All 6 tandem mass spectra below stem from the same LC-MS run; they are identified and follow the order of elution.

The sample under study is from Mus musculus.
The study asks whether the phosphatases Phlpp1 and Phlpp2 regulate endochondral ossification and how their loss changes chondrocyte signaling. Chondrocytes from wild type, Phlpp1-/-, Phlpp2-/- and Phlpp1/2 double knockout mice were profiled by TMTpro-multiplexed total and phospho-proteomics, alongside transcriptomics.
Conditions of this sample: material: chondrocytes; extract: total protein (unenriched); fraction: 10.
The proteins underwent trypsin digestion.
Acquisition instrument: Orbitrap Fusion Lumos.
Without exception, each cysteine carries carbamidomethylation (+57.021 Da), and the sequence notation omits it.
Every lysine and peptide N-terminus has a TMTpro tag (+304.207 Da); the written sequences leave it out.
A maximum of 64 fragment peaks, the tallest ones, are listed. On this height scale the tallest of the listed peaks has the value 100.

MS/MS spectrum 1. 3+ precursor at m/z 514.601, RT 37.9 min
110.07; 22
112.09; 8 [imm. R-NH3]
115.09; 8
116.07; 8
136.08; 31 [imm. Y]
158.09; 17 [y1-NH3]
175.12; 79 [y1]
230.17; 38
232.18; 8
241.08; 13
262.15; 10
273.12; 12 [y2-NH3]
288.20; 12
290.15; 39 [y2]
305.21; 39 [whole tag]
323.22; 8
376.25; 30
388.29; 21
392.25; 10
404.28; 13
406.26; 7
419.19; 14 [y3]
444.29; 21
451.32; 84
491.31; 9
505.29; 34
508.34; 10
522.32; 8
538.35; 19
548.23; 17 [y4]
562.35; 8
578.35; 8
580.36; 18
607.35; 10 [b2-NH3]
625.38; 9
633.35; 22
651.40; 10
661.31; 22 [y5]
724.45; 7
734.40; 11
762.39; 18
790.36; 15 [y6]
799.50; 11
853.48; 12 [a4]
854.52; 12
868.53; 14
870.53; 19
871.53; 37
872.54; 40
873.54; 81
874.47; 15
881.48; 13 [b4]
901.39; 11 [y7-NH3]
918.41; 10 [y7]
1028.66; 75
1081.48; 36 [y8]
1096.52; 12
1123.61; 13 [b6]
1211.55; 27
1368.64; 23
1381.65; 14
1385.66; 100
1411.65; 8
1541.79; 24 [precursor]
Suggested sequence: RYQEIEEDR (0.99)

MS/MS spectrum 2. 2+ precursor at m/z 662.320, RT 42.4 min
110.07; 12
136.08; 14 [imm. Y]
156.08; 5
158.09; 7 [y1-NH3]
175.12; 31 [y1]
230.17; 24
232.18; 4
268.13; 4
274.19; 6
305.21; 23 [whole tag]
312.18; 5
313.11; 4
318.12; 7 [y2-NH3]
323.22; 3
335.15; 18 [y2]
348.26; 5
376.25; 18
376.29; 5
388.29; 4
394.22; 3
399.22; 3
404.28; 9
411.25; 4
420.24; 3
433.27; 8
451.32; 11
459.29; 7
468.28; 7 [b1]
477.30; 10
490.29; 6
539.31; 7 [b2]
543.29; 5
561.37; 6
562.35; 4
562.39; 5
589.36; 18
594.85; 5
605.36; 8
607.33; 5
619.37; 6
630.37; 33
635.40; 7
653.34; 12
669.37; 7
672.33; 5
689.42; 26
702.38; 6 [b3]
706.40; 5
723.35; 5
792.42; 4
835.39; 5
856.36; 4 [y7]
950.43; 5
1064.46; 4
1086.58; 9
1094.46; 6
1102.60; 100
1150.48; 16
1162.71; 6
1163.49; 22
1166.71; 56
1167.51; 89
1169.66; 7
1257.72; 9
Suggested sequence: YAYTGECR (0.90)

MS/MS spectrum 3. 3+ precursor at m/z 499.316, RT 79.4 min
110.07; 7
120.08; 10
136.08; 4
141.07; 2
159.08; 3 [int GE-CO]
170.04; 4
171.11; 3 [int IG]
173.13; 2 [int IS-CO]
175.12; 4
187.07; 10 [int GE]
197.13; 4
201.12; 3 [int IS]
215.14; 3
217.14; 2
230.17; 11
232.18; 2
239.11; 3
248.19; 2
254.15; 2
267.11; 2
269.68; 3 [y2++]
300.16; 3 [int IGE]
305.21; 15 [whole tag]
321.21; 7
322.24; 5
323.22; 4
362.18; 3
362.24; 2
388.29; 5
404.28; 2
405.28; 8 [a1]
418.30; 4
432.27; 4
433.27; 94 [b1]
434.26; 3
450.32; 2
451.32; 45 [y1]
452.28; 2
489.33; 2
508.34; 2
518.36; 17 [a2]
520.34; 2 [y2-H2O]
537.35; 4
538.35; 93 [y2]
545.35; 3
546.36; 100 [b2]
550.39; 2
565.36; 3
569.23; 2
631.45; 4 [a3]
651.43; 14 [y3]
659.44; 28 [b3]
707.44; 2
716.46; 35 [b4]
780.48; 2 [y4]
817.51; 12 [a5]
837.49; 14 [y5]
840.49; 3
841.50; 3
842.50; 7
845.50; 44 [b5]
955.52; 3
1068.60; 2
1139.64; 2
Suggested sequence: QIIGEISK (0.99)

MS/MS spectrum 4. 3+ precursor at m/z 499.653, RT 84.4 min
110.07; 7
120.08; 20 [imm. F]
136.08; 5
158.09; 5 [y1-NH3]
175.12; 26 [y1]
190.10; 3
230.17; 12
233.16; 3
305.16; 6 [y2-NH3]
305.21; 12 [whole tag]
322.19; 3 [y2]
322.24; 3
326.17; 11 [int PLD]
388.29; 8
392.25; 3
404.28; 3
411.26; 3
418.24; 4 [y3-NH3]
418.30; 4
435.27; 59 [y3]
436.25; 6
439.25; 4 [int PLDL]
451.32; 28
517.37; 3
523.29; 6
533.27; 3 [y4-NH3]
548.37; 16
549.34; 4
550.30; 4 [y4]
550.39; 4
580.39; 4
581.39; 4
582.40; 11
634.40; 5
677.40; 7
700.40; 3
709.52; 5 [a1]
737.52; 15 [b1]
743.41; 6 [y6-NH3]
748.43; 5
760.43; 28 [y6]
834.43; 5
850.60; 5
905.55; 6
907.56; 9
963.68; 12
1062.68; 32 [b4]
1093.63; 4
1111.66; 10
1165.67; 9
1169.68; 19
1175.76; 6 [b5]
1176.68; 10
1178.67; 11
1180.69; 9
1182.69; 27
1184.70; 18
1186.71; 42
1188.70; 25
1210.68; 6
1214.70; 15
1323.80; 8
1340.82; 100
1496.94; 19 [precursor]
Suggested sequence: KPLDLFR (0.99)

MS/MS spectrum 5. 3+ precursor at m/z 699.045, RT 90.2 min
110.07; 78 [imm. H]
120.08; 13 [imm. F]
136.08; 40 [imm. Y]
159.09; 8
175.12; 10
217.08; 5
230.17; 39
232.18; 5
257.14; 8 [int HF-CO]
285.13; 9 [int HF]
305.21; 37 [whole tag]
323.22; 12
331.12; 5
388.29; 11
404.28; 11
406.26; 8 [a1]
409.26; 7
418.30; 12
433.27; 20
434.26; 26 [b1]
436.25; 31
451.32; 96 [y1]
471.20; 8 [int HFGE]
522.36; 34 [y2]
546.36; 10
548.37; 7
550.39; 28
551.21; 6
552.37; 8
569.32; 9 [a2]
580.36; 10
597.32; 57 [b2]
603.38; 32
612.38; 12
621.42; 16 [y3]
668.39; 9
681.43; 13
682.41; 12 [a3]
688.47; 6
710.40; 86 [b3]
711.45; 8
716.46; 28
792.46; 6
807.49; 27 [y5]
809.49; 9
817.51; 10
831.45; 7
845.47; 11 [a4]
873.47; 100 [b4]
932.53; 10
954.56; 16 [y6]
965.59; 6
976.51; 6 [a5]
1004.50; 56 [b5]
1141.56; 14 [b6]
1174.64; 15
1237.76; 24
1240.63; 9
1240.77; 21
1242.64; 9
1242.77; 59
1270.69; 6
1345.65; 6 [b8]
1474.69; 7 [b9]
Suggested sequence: EYIYMHFGEVAK (0.99)
Probable second peptide in the scan: QLGLTDNQIQMVK [z=3] - b2 546.36, y2 550.39, b3 603.38, y3 681.43, b4 716.46, y4 809.49, b5 817.51, b6 932.53, b8 1174.64

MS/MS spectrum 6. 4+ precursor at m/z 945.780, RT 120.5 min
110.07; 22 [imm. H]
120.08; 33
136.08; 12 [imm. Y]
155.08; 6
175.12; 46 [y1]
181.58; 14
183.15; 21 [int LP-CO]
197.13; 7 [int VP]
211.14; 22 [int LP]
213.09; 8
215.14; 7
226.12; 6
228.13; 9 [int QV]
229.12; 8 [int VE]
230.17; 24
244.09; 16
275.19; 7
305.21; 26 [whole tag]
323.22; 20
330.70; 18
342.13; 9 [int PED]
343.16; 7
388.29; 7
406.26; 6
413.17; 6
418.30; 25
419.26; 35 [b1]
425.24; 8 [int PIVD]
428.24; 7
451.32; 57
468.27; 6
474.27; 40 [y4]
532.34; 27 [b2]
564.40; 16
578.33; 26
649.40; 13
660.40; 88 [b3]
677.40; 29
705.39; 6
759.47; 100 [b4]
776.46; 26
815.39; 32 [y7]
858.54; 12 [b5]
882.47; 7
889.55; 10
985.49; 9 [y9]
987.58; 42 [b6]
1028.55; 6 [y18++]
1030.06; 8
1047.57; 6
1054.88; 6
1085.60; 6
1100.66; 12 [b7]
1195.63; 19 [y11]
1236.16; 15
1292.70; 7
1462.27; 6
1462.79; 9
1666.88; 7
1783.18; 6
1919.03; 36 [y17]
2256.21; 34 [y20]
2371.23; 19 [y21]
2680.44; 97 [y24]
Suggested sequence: NIQVVELPIVDSLHPRPPYLPLAVPEDLADR (0.99)